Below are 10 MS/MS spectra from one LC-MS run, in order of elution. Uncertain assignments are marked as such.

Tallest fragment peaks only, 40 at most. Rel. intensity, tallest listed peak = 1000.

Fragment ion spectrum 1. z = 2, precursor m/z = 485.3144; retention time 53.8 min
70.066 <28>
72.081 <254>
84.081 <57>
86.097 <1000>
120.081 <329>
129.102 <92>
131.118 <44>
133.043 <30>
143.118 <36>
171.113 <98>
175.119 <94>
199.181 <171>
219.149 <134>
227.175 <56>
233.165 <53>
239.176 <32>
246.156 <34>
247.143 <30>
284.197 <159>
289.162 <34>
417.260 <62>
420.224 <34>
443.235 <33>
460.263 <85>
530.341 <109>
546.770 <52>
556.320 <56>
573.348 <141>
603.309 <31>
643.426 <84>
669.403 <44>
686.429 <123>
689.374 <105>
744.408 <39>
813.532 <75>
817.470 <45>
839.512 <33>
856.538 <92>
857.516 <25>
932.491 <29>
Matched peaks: y1 +R at 175.119, y2 +N at 289.162, y3 +K(+43.01) at 460.263, y4 +I at 573.348, y5 +L at 686.429, y7 +GL at 856.538, b2 +IG at 171.113, b3 +L at 284.197, y3-NH3 at 443.235, y4-NH3 at 556.320, y5-NH3 at 669.403, y7-NH3 at 839.512, a2 at 143.118, int(LL-CO) at 199.181, int(LL) at 227.175, immonium L/I at 86.097
Assignment: IGLLIK(+43.01)NR (90%)

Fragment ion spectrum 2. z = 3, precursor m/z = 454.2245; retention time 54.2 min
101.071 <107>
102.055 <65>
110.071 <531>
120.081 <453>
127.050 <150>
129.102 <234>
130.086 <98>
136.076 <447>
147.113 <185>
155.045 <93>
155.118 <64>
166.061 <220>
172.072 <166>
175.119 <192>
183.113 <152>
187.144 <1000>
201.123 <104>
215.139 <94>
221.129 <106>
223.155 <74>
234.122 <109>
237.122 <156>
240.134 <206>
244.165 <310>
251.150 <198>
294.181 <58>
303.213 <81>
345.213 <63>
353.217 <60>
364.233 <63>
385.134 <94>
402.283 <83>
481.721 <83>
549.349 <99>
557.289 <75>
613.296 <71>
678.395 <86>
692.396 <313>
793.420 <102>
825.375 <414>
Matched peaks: y1 +K at 147.113, y2 +F at 294.181, y3++ +F at 221.129, y5 +GD at 613.296, y7 +PD at 825.375, y8++ +H at 481.721, b2 +GN at 172.072, y1-H2O at 129.102, y1-NH3 at 130.086, b2-NH3 at 155.045, int(IIH) at 364.233, int(PDGD) at 385.134, immonium H at 110.071, immonium F at 120.081
Assignment: GNIIHPDGDFFK as its M+1 isotope (80%); else GN(+0.98)IIHPDGDFFK (5%)

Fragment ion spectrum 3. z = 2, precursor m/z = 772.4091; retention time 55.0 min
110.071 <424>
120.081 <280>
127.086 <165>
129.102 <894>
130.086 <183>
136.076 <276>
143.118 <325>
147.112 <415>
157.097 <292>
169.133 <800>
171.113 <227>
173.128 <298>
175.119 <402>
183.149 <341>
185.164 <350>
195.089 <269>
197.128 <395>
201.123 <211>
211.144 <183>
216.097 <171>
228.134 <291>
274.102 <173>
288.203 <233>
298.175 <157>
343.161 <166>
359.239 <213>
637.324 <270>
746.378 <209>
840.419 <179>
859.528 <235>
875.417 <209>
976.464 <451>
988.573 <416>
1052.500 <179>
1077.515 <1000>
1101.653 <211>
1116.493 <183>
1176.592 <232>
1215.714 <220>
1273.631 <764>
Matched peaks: y1 +R at 175.119, y2 +L at 288.203, y3 +A at 359.239, y7 at 746.378, y8 +E at 875.417, y9 +T at 976.464, y10 +T at 1077.515, y11 +V at 1176.592, y12 +P at 1273.631, y12++ at 637.324, b2 +GV at 157.097, a2 at 129.102, int(PV-CO) at 169.133, int(VT-CO) at 173.128, int(LP-CO) at 183.149, int(PV) at 197.128, int(VT) at 201.123, int(LP) at 211.144, int(PVT) at 298.175
Assignment: GVLPVTTESNADALR as its M+1 isotope (99%)

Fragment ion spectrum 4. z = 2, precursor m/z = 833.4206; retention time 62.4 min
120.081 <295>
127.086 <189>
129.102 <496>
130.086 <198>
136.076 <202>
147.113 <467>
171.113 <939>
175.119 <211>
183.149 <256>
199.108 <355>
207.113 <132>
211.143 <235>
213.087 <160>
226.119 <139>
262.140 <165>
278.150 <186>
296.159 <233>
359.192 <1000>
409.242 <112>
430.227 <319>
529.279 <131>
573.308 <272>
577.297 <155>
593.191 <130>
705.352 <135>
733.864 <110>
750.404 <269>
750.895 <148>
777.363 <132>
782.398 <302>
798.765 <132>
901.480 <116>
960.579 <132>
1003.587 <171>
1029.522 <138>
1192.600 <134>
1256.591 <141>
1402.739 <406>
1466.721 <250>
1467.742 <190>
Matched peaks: y1 +K at 147.113, y2 +D at 262.140, y3 +P at 359.192, y4 +A at 430.227, y5 +F at 577.297, y10 at 1256.591, y12 +PL at 1466.721, y12++ at 733.864, y13++ +P at 782.398, b2 +TP at 199.108, b3 +P at 296.159, b4 +L at 409.242, y1-H2O at 129.102, y1-NH3 at 130.086, y8-CH4SO at 901.480, y10-CH4SO at 1192.600, y12-CH4SO at 1402.739, b3-H2O at 278.150, a2 at 171.113, int(PL-CO) at 183.149, int(PL) at 211.143, int(PD) at 213.087, int(PLYQM(+15.99)Q) at 777.363, immonium F at 120.081, immonium Y at 136.076
Assignment: TPPLYQM(+15.99)QIFAPDK as its M+1 isotope (99%)

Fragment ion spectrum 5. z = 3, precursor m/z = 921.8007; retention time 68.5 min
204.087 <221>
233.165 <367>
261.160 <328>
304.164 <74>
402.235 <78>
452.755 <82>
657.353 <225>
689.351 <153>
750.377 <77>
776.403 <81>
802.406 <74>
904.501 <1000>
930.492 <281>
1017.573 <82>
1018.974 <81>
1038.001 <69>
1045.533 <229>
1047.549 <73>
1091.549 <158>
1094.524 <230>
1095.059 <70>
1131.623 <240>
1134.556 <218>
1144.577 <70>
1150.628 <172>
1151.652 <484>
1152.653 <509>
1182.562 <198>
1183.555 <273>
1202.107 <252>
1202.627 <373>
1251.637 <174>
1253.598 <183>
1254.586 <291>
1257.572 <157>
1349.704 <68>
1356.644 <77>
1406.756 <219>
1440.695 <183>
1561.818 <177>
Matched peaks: y6 at 689.351, y9 +GAL at 930.492, y10 +D at 1045.533, y11 +V at 1144.577, y20++ at 1038.001, y23++ +SQL at 1202.107, y24++ +V at 1251.637, b2 +FL at 261.160, b14-H2O++ at 750.377, a2 at 233.165
Assignment: FLVSQLAAGRMEDVTVDGALADREAK as its M+1 isotope (85%)

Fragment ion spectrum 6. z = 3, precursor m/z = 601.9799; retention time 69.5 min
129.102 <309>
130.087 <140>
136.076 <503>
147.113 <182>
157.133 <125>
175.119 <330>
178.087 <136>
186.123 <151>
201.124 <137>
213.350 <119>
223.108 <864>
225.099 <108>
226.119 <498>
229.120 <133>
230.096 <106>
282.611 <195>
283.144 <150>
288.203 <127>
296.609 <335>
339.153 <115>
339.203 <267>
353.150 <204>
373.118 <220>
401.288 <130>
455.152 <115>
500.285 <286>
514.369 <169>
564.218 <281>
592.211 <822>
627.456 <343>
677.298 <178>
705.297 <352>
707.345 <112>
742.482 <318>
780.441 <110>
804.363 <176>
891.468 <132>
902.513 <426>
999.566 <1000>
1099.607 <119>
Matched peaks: y1 +R at 175.119, y2 +L at 288.203, y3 +L at 401.288, y4 +L at 514.369, y5 +L at 627.456, y6 +D at 742.482, y7 +C(+57.02) at 902.513, y8 +P at 999.566, y8++ at 500.285, b2 +SH at 225.099, b4 +DD at 455.152, b5 +H at 592.211, b5++ at 296.609, b6 +L at 705.297, b6++ at 353.150, b7 +V at 804.363, a5 at 564.218, a6 at 677.298, int(DL-CO) at 201.124, int(DL) at 229.120, int(PC(+57.02)D) at 373.118
Assignment: SHDDHLVPC(+57.02)DLLLLR as its M+1 isotope (99%)

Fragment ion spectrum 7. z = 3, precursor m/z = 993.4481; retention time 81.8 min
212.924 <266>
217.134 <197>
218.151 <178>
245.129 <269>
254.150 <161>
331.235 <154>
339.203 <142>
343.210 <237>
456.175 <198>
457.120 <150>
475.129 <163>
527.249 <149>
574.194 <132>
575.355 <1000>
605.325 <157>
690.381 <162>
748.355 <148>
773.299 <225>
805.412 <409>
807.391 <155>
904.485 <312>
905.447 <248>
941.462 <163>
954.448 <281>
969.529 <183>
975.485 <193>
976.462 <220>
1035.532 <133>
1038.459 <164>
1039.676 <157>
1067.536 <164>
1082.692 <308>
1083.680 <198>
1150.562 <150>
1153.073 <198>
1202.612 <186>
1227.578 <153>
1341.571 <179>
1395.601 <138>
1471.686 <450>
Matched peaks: y2 +AK at 218.151, y3 +L at 331.235, y5 +PF at 575.355, y6 +D at 690.381, y7 +D at 805.412, y8 +V at 904.485, y9 +M at 1035.532, y10 +D at 1150.562, b10 at 941.462, b3-H2O at 254.150, int(PDGAD) at 456.175
Assignment: LGTITPDGADVYSYEEDDMVDDPFLAK as its M+2 isotope (90%)

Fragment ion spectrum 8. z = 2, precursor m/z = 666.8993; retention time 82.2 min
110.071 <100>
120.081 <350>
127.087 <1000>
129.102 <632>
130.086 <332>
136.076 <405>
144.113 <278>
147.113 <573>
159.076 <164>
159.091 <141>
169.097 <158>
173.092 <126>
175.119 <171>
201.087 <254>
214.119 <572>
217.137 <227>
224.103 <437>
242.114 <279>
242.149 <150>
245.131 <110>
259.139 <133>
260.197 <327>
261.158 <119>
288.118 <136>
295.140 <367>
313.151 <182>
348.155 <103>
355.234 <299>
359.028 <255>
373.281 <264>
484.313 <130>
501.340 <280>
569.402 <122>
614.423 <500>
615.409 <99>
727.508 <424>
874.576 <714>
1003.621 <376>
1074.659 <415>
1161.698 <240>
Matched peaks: y1 +K at 147.113, y2 +L at 260.197, y3 +L at 373.281, y4 +Q at 501.340, y5 +L at 614.423, y6 +L at 727.508, y7 +F at 874.576, y8 +E at 1003.621, y9 +A at 1074.659, y10 +S at 1161.698, b2 +K(+43.01)S at 259.139, y1-H2O at 129.102, y1-NH3 at 130.086, y4-NH3 at 484.313, b2-NH3 at 242.114, b3-NH3 at 313.151, a1 at 144.113, int(SA) at 159.076, int(AE-CO) at 173.092, int(AE) at 201.087, int(LQ) at 242.149, int(FL) at 261.158, int(SAE) at 288.118, int(AEF) at 348.155, int(LLQ) at 355.234, immonium F at 120.081
Assignment: K(+43.01)SAEFLLQLLK (90%)

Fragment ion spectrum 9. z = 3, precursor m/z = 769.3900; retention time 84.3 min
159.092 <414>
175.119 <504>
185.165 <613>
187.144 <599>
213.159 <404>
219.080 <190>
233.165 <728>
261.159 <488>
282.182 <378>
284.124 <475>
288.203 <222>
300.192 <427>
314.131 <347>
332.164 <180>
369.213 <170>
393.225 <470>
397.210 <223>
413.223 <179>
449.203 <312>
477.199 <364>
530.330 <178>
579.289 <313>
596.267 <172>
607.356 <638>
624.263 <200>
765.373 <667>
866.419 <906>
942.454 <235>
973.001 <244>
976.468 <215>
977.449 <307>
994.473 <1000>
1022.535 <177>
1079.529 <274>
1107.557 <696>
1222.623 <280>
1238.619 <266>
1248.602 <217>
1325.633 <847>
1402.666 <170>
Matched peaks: none made
Assignment: no confident match

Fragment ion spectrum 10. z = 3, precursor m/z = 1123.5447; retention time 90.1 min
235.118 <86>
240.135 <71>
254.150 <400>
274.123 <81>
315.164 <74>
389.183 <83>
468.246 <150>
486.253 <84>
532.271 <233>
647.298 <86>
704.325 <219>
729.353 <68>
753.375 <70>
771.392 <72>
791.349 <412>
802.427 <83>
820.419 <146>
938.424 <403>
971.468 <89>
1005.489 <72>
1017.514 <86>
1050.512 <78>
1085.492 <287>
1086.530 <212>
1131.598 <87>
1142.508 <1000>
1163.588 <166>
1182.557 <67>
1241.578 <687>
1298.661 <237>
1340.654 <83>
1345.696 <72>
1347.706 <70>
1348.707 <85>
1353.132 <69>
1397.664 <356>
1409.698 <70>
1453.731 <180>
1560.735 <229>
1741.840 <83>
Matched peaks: y5 at 532.271, y6 +D at 647.298, y7 +G at 704.325, y8 +S at 791.349, y9 +F at 938.424, y10 +F at 1085.492, y11 +G at 1142.508, y12 +V at 1241.578, y13 +V at 1340.654, y14 +G at 1397.664, y15 +Y at 1560.735, b4 at 486.253, b7 +VAD at 771.392, b9 +AE at 971.468, b12 +KFV at 1345.696, b4-H2O at 468.246, b4-NH3++ at 235.118, b7-H2O at 753.375, b18-NH3++ at 1005.489
Assignment: ELKDVADAEKFVANFEYGVVGFFSGDNEAAK as its M+2 isotope (90%); else ELKDVADAEKFVAN(+0.98)FEYGVVGFFSGDNEAAK as its M+1 isotope (10%)

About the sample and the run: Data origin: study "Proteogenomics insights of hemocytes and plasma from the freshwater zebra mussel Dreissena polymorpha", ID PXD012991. Sample species: Dreissena polymorpha. Proteolytic enzyme: trypsin. Acquisition instrument: Q Exactive.